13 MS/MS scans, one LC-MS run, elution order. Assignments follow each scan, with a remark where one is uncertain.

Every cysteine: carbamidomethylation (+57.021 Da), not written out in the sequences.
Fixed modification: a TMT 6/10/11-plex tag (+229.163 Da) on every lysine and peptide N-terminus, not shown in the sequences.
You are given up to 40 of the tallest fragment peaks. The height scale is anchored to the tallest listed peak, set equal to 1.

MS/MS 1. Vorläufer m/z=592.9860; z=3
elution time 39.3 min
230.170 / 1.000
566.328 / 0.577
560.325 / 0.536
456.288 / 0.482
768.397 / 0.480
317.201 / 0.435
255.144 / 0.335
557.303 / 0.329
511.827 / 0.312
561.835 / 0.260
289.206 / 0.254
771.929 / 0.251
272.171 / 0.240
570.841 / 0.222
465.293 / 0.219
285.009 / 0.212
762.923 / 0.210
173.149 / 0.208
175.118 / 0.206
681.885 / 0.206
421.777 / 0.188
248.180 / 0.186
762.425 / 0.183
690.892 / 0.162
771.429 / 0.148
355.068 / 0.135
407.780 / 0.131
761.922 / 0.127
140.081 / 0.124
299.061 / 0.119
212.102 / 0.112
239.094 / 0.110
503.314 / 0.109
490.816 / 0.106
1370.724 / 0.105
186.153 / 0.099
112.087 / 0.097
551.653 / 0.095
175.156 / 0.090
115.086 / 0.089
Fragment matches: y1 +R at 175.118, y2 +P at 272.171, y5 +PST at 557.303, y7 +PN at 768.397, b1 +S at 317.201, b4^2 +PAK at 421.777, y2-17 at 255.144, y11-98^2 at 681.885, b5-98^2 at 456.288, b7-98^2 at 561.835, a1 at 289.206, prec-98^3 at 560.325, internal PN at 212.102, immonium R-17 at 112.087, tag ion at 230.170
ID: SPAKS(ph)PNPSTPR, probability 99%
Intensity explained: 54% | Protein match: Ribosomal L1 domain-containing protein 1 (RSL1D1, O76021) | Taxon: Homo sapiens | Stretches of unproven order: P2-K4, P6-N7, P8-T10

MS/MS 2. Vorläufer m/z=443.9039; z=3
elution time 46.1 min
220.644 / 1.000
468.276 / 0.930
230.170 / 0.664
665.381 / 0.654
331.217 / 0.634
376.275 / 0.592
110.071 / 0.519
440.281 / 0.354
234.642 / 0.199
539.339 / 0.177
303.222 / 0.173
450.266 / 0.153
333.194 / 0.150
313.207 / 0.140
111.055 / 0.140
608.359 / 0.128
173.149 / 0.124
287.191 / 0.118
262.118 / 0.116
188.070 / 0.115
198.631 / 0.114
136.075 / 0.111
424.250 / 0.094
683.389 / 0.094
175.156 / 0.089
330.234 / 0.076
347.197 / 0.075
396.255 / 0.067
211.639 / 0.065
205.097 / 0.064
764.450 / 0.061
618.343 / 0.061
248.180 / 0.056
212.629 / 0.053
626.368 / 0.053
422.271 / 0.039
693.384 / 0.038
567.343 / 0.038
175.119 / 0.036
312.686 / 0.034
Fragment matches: y1 +K at 376.275, y2 +Y at 539.339, b1 +T at 331.217, b2 +H at 468.276, b2^2 at 234.642, b3 +V at 567.343, b4^2 +G at 312.686, y3-98 at 608.359, y4-98 at 665.381, y4-98^2 at 333.194, y5-98 at 764.450, b2-18 at 450.266, b5-98 at 693.384, b5-98^2 at 347.197, a1 at 303.222, a2 at 440.281, immonium H at 110.071, immonium Y at 136.075, tag ion at 230.170
ID: THVGS(ph)YK, probability 99%
Intensity explained: 68% | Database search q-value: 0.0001 | Protein match: G-rich sequence factor 1 (GRSF1, Q12849) | Taxon: Homo sapiens | Stretches of unproven order: none

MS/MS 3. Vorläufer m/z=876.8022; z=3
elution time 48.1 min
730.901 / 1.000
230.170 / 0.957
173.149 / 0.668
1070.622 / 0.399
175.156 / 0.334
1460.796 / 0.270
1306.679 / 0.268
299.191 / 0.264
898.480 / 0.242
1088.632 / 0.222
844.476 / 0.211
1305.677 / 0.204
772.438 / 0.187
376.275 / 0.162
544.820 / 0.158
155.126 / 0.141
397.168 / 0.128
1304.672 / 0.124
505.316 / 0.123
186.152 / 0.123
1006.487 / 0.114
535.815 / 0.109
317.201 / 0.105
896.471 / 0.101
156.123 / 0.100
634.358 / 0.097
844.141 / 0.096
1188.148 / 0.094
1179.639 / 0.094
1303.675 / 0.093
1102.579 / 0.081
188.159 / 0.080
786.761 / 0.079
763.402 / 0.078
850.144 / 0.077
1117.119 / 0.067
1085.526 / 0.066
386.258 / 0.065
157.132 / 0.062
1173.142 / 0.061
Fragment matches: y1 +K at 376.275, y2 +E at 505.316, y3 +E at 634.358, y4 +E at 763.402, y6 +NE at 1006.487, y8 +PK at 1460.796, y8^2 at 730.901, b1 +S(ph) at 397.168, b6-98 at 1070.622, b6-98^2 at 535.815, prec-98^3 at 844.141, internal PTKTD at 772.438, tag ion at 230.170, prec-98^3 isotope at 844.476
ID: S(ph)PTKTDPKNEEEEK, probability 95%
Intensity explained: 50% | Protein match: DBIRD complex subunit ZNF326 (ZNF326, Q5BKZ1) | Taxon: Homo sapiens | Stretches of unproven order: P2-D6, P7-K8, N9-E10

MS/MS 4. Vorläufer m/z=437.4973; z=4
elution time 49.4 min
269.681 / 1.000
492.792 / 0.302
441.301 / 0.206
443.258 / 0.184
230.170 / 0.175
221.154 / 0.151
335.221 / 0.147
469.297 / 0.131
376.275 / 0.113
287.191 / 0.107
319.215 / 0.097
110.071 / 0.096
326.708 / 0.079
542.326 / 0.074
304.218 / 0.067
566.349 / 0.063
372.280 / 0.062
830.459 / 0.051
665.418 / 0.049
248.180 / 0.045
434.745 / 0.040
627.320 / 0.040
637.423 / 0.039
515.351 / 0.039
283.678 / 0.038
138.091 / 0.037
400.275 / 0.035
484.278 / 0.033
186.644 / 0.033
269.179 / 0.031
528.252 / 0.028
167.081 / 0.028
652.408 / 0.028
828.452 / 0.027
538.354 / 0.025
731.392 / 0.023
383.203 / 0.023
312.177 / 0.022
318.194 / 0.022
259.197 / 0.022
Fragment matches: y1 +K at 376.275, y3^2 +HR at 335.221, y5^2 +SE at 443.258, y6^2 +V at 492.792, y7^2 +V at 542.326, b1 +G at 287.191, b2 +I at 400.275, y2-17 at 515.351, y3-17 at 652.408, y3-17^2 at 326.708, y5-17^2 at 434.745, y6-17^2 at 484.278, b3-98 at 469.297, b4-98 at 566.349, b5-98 at 665.418, a1 at 259.197, a2 at 372.280, immonium H at 110.071, tag ion at 230.170
ID: GIS(ph)PVVSEHRK, probability 99%
Intensity explained: 47% | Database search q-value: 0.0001 | Protein match: Ataxin-2 (ATXN2, Q99700) | Taxon: Homo sapiens | Stretches of unproven order: S3-P4, S7-E8, H9-R10

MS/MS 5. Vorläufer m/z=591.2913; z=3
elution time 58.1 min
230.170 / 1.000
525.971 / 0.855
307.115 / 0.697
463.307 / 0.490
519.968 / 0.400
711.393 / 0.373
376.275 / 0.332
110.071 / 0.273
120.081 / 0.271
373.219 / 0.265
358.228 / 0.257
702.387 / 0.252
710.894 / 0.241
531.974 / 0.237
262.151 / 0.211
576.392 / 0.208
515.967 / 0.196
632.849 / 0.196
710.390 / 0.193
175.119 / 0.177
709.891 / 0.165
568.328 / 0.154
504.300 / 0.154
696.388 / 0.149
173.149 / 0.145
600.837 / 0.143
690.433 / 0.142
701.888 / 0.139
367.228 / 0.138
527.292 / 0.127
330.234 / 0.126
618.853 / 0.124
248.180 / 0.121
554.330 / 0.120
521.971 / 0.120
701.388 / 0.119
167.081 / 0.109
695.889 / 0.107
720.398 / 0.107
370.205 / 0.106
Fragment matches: y1 +K at 376.275, y2 +S at 463.307, y3 +L at 576.392, y4 +N at 690.433, b1 +Q at 358.228, a1 at 330.234, immonium F at 120.081, tag ion at 230.170
ID: QS(ph)S(ph)SRFNLSK, probability 40%; else QS(ph)SS(ph)RFNLSK, probability 35%; else QSS(ph)S(ph)RFNLSK, probability 25%
Positional isomers that this scan does not fully resolve.
Protein match: Serine/threonine-protein phosphatase 2A 56 kDa regulatory subunit delta isoform (PPP2R5D, Q14738) | Taxon: Homo sapiens

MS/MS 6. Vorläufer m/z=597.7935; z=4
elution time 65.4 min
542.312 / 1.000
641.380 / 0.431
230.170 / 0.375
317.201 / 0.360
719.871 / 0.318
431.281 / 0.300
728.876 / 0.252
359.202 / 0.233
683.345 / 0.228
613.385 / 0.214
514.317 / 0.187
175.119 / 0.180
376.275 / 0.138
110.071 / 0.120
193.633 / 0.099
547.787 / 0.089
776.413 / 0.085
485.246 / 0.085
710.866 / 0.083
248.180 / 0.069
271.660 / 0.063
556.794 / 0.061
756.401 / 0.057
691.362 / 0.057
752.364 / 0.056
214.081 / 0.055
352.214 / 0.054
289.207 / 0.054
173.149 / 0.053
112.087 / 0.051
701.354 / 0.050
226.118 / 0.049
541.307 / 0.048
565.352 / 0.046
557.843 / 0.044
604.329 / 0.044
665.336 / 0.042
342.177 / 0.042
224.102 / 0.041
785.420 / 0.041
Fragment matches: y1 +R at 175.119, y3 +PS at 359.202, y7 at 701.354, b1 +S at 317.201, b3 +PQ at 542.312, b4 +V at 641.380, y3-17 at 342.177, y5-18 at 485.246, y7-18 at 683.345, y11-98^2 at 556.794, a1 at 289.207, a3 at 514.317, a4 at 613.385, internal PQ at 226.118, immonium R-17 at 112.087, tag ion at 230.170
ID: SPQVLGS(ph)SLSVRS(ph)PTGSPSR, probability 25%; else SPQVLGSS(ph)LSVRS(ph)PTGSPSR, probability 15%; else SPQVLGS(ph)SLSVRSPTGS(ph)PSR, probability 15%; else SPQVLGSS(ph)LSVRSPTGS(ph)PSR, probability 10%; else other, probability 35%
Positional isomers that this scan does not fully resolve.

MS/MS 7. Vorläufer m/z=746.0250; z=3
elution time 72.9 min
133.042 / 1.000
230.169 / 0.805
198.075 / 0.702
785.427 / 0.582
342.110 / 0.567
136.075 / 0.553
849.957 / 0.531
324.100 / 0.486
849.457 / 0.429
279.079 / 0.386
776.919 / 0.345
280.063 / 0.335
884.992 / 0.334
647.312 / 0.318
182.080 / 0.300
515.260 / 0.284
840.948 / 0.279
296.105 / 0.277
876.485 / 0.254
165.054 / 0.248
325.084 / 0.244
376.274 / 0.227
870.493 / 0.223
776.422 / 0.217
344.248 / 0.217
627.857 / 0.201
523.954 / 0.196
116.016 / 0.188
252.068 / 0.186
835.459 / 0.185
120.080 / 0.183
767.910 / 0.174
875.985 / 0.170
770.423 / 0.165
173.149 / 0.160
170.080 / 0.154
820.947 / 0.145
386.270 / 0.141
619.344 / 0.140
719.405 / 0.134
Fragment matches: y1 +Y at 182.080, y2 +C at 342.110, b1 +R at 386.270, y2-18 at 324.100, b7-98 at 870.493, b10-98^2 at 627.857, b13-98^2 at 785.427, b14-98^2 at 820.947, b15-98^2 at 849.457, immonium C(cam) at 133.042, immonium Y at 136.075, tag ion at 230.169, b15-98^2 isotope at 849.957
ID: RGALS(ph)SSLRDLSDAGVCY, probability 50%; else RGALSS(ph)SLRDLSDAGVCY, probability 25%; else RGALSSS(ph)LRDLSDAGVCY, probability 20%
Positional isomers that this scan does not fully resolve.
Protein match: Isoform 2 of IQ motif and SEC7 domain-containing protein 2 (IQSEC2, Q5JU85-3) | Taxon: Homo sapiens

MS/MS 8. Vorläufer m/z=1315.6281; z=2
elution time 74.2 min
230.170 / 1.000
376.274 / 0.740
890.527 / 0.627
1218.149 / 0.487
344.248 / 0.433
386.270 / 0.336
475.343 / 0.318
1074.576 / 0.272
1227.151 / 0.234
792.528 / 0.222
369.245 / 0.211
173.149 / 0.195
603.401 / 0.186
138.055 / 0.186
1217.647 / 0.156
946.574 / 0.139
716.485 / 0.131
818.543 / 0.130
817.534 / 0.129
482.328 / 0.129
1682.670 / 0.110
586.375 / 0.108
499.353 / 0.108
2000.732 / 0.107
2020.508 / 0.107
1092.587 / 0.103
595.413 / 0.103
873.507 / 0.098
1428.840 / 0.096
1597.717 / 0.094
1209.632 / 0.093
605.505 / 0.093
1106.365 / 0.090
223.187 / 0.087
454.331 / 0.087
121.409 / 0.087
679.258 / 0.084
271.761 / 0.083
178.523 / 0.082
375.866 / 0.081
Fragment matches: y1 +K at 376.274, y2 +V at 475.343, y3 +Q at 603.401, y4 +L at 716.485, y5 +T at 817.534, y6 +E at 946.574, b1 +R at 386.270, b2 +I at 499.353, b5 +IYD at 890.527, b7 +SD at 1092.587, y3-17 at 586.375, b2-17 at 482.328, b3-17 at 595.413, b5-17 at 873.507, b7-18 at 1074.576, tag ion at 230.170, y5 isotope at 818.543
ID: RIIYDSDS(ph)ES(ph)EETLQVK, probability 90%
Intensity explained: 57% | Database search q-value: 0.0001 | Protein match: Replication factor C subunit 1 (RFC1, P35251) | Taxon: Homo sapiens | Stretches of unproven order: I3-D5, S6-D7, S8-E11

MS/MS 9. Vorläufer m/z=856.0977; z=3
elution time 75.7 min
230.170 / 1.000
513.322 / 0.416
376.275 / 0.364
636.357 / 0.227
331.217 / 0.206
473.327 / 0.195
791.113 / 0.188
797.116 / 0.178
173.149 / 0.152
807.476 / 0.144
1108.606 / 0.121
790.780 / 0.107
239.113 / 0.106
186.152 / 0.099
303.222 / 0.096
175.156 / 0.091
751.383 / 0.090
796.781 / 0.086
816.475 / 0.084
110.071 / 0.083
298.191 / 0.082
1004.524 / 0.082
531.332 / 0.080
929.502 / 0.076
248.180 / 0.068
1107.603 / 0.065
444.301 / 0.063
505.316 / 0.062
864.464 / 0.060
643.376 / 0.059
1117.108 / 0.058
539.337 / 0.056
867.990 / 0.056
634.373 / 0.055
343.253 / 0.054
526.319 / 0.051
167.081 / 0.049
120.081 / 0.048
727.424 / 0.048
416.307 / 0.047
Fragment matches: y1 +K at 376.275, y2 +E at 505.316, y3 +M at 636.357, y4 +D at 751.383, y5 +L at 864.464, b1 +T at 331.217, b2 +L at 444.301, y7-98 at 1004.524, y13-98^2 at 929.502, b3-98 at 513.322, b8-98^2 at 634.373, a1 at 303.222, a2 at 416.307, tag ion at 230.170
ID: TLS(ph)PGKENVS(ph)ALDMEK, probability 99%
Intensity explained: 54% | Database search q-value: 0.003 | Protein match: Pinin (PNN, Q9H307) | Taxon: Homo sapiens | Stretches of unproven order: S3-A11

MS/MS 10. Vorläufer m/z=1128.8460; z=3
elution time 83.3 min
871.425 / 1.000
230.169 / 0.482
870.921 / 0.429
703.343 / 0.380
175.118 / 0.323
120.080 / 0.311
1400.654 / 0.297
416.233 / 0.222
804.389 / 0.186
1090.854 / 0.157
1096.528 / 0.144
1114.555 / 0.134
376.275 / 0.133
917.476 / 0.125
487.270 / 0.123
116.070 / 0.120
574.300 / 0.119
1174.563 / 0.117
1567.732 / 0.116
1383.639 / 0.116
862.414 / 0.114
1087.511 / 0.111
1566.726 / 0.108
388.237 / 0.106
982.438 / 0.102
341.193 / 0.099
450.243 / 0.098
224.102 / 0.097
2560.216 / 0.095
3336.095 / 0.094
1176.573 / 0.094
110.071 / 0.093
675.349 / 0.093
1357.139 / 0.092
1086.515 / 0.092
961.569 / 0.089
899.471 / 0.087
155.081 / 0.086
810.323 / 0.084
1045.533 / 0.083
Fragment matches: y1 +R at 175.118, y3 +FQ at 450.243, y9 at 1174.563, y11 +PE at 1400.654, y14^2 +PSR at 870.921, b2 +GE at 416.233, b3 +A at 487.270, b4 +S at 574.300, b5 +E at 703.343, b6 +T at 804.389, b7 +L at 917.476, b8 +Q at 1045.533, y11-17 at 1383.639, y14-17^2 at 862.414, y23-98^2 at 1357.139, b7-18 at 899.471, b9-98 at 1114.555, a2 at 388.237, a5 at 675.349, internal PG at 155.081, internal PSR at 341.193, immonium F at 120.080, tag ion at 230.169
ID: GEASETLQS(ph)PGYDPSRPESFFQQSFQR, probability 95%
Intensity explained: 61% | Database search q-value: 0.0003 | Protein match: Membrane-associated tyrosine- and threonine-specific cdc2-inhibitory kinase (PKMYT1, Q99640) | Taxon: Homo sapiens | Stretches of unproven order: G1-E2, S9-D13, P14-R16, P17-E18, S19-S24, F25-Q26

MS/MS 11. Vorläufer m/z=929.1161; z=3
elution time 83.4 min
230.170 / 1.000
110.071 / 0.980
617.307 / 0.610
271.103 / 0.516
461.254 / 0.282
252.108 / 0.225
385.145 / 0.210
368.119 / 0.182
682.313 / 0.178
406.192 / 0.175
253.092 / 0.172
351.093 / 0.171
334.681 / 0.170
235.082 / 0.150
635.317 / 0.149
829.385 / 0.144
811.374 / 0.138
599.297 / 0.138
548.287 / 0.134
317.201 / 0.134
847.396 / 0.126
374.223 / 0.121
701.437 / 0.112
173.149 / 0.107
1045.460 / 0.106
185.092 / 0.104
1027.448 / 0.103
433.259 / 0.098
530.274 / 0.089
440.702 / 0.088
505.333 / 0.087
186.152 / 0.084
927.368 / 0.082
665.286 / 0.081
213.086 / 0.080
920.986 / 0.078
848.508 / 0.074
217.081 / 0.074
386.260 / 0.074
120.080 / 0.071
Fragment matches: y2 +HD at 271.103, y3 +N at 385.145, y6 +PSI at 682.313, y7 +F at 829.385, b1 +S at 317.201, b2 +G at 374.223, b3 +S at 461.254, b4 +S at 548.287, b5 +S at 635.317, b7 +PD at 847.396, y2-18 at 253.092, y3-17 at 368.119, y6-17 at 665.286, y7-18 at 811.374, y7-18^2 at 406.192, y14-98^2 at 920.986, b4-18 at 530.274, b5-18 at 617.307, b9-98 at 1045.460, a3 at 433.259, internal SP at 185.092, internal PD at 213.086, internal NH at 252.108, internal KF at 505.333, internal TELK at 701.437, immonium H at 110.071, immonium F at 120.080, tag ion at 230.170
ID: SGSSSPDS(ph)EITELKFPSINHD, probability 70%; else SGSSSPDSEIT(ph)ELKFPSINHD, probability 25%
Positional isomers that this scan does not fully resolve.
Protein match: CTP synthase 1 (CTPS1, P17812) | Taxon: Homo sapiens

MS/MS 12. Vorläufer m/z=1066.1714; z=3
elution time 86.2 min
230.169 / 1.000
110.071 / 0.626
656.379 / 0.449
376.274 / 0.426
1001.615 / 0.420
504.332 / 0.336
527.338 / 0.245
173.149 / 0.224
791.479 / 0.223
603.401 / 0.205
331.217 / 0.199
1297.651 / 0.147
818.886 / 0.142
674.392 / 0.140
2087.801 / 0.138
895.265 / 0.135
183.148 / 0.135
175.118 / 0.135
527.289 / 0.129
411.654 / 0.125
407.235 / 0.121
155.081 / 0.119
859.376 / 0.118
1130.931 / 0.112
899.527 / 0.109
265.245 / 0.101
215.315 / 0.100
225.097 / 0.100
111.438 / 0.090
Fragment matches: y1 +K at 376.274, y2 +Q at 504.332, y3 +V at 603.401, y5 +ST at 791.479, y7 +PI at 1001.615, b1 +T at 331.217, b4 +LTE at 674.392, b3-18 at 527.338, b4-18 at 656.379, internal HS at 225.097, immonium H at 110.071, tag ion at 230.169
ID: TLTEPS(ph)VDFNHSDDFT(ph)PISTVQK, probability 40%; else TLTEPS(ph)VDFNHS(ph)DDFTPISTVQK, probability 15%; else TLT(ph)EPSVDFNHSDDFT(ph)PISTVQK, probability 15%; else TLTEPSVDFNHS(ph)DDFT(ph)PISTVQK, probability 10%; else other, probability 20%
Positional isomers that this scan does not fully resolve.

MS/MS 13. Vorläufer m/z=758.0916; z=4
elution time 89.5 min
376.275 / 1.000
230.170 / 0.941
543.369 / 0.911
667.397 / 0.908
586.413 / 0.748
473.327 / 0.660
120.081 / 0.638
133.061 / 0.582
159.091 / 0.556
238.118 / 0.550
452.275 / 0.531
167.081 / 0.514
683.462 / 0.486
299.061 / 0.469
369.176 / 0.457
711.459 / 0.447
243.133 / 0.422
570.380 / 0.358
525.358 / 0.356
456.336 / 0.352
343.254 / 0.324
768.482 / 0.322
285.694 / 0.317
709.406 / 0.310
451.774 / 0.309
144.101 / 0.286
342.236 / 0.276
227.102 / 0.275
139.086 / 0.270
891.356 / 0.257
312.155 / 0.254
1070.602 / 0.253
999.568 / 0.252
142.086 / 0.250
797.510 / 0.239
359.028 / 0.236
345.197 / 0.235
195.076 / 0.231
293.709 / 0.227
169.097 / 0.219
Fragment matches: y1 +N at 133.061, b1 +L at 343.254, b2 +L at 456.336, b3 +S at 543.369, b5 +PA at 711.459, b6 +G at 768.482, b9 +SSG at 999.568, b10 +A at 1070.602, b3-18 at 525.358, a5 at 683.462, internal SSPP at 369.176, immonium F at 120.081, tag ion at 230.170
ID: LLSPAGSSGAPAS(ph)PACSSPPSSEFMDVN, probability 45%; else LLSPAGSSGAPASPACSS(ph)PPSSEFMDVN, probability 20%; else LLSPAGSSGAPASPACSSPPS(ph)SEFMDVN, probability 10%; else LLSPAGSSGAPASPACSSPPSS(ph)EFMDVN, probability 5%; else other, probability 20%
Positional isomers that this scan does not fully resolve.
Protein match: Ubiquitin carboxyl-terminal hydrolase 11 (USP11, P51784) | Taxon: Homo sapiens

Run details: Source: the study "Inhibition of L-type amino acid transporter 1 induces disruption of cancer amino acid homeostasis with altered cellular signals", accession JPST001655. Species: Homo sapiens. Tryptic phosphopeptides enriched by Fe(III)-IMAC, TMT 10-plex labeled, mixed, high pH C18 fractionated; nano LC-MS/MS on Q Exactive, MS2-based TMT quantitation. Sample conditions: material: biliary tract cancer cells; strain: KKU-100; time: 15 min; extract: Fe(III)-IMAC phosphopeptide enrichment. Enzymatic digestion was performed using trypsin. Spectra were acquired on Q Exactive.